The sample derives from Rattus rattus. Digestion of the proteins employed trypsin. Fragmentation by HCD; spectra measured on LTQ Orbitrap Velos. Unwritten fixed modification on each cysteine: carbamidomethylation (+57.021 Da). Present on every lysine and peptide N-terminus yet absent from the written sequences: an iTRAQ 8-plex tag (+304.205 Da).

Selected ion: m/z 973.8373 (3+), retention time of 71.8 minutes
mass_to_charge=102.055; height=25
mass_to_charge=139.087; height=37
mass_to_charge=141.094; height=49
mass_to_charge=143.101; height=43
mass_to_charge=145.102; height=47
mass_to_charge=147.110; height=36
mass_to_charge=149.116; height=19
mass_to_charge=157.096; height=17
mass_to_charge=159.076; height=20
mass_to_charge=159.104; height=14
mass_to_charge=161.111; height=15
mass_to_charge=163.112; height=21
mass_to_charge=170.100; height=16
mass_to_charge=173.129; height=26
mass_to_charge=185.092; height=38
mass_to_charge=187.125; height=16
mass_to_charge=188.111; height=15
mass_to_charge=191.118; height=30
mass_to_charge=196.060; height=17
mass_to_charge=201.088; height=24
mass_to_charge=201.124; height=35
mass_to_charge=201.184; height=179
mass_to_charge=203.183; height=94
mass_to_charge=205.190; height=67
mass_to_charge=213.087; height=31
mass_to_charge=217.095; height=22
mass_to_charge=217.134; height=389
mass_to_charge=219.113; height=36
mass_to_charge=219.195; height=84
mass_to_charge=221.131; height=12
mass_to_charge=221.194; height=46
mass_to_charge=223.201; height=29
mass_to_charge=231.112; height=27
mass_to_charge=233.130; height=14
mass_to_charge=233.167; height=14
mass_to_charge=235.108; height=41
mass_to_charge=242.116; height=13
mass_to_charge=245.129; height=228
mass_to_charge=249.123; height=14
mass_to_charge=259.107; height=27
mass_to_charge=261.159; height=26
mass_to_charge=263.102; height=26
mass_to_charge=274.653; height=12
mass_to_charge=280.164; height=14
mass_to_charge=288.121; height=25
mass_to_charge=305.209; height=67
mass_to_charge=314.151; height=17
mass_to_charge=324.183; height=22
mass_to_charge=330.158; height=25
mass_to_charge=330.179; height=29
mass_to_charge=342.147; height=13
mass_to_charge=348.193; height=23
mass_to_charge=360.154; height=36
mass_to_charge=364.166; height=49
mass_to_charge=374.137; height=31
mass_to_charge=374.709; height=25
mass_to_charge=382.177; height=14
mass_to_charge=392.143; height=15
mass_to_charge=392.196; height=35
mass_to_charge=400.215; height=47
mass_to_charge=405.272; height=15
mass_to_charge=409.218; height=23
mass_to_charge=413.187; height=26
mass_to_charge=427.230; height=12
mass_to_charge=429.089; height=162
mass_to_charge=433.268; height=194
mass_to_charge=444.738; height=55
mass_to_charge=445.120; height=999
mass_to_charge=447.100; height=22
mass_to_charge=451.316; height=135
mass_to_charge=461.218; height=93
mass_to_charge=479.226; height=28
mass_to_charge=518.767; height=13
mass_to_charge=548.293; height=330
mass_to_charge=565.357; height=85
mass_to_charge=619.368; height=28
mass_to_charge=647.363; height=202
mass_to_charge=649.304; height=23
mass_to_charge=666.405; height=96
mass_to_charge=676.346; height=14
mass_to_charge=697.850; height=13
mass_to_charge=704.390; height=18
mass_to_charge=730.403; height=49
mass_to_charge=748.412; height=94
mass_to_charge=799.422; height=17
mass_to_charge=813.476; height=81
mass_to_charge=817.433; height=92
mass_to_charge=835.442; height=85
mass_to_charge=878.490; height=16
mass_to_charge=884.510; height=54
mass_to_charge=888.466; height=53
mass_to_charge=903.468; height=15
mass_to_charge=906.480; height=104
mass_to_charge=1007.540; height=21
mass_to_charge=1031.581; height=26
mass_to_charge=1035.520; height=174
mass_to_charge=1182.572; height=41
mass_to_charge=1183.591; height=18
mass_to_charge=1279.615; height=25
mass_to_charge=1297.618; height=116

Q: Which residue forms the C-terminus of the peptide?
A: K, lysine.

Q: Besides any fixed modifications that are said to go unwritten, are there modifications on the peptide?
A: None.

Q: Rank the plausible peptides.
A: QDVTSAEFDPFFSLFAFTNK
Match confidence: confident

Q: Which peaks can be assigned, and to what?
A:
- 102.06: immonium E
- 288.12: internal SAE
- 305.21: tag ion
- 330.18: internal FSL-H2O
- 348.19: internal FSL
- 360.15: internal FDP
- 364.17: internal FFS-H2O
- 374.14: internal EFD-H2O
- 382.18: internal FFS
- 392.14: internal EFD
- 392.20: internal PFF
- 405.27: a1
- 433.27: b1
- 451.32: y1
- 479.23: internal PFFS
- 548.29: b2
- 565.36: y2
- 619.37: a3
- 647.36: b3
- 666.41: y3
- 730.40: b4-H2O
- 748.41: b4
- 813.48: y4
- 817.43: b5-H2O
- 835.44: b5
- 878.49: a6
- 884.51: y5
- 888.47: b6-H2O
- 906.48: b6
- 1007.54: a7
- 1031.58: y6
- 1035.52: b7
- 1279.62: b9-H2O
- 1297.62: b9

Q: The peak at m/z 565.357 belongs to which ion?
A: Assignment for m/z 565.357: y2, i.e. the last 2 residues (NK), charge 1+.

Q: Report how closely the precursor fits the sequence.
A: The calculated m/z equals 973.8390; accordingly, the error equals -1.8 ppm.